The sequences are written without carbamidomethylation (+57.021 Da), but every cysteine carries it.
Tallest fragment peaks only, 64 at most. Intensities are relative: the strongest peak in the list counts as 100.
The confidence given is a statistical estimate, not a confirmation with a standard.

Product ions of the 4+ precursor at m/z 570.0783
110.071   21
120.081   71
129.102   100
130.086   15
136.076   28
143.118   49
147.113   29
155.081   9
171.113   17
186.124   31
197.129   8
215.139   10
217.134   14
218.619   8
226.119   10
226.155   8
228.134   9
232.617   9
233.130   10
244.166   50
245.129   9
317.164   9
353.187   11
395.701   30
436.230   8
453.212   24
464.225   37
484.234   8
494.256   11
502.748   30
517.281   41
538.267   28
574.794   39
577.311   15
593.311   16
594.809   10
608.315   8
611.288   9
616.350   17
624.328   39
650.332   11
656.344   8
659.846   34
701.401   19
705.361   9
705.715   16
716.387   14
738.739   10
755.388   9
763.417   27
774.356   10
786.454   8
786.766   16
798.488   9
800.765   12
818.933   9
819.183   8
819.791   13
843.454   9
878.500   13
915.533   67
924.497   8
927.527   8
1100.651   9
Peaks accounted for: y1 at 147.11; y4^2+ at 244.17; y8 at 915.53; y10 at 1100.65; y11^2+ at 616.35; y13^2+ at 701.40; y15^2+ at 786.45; b5 at 593.31; b7 at 763.42; y1-H2O at 129.10; y1-NH3 at 130.09; int. GLG at 228.13; int. MGK at 317.16; int. PMSLNL at 656.34; F immonium at 120.08
Best candidate: M(ox)KIGFIGLGIMGKPMSLNLLK
Estimated confidence: fairly high, 90%
Next best: none close
Modified residues: oxidation on M1
Calculated mass: 2276.2823 Da
Mass error: +0.8 ppm
Share of listed intensity explained: 36%
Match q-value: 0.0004
Measured neutral mass: 2276.284 Da
Order not fixed by the main ion series: M1-F5, G9-I10, G12-K13, P14-L17, N18-L20

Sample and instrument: enzyme=trypsin. The instrument was Orbitrap Exploris 480, and the fragmentation method was HCD.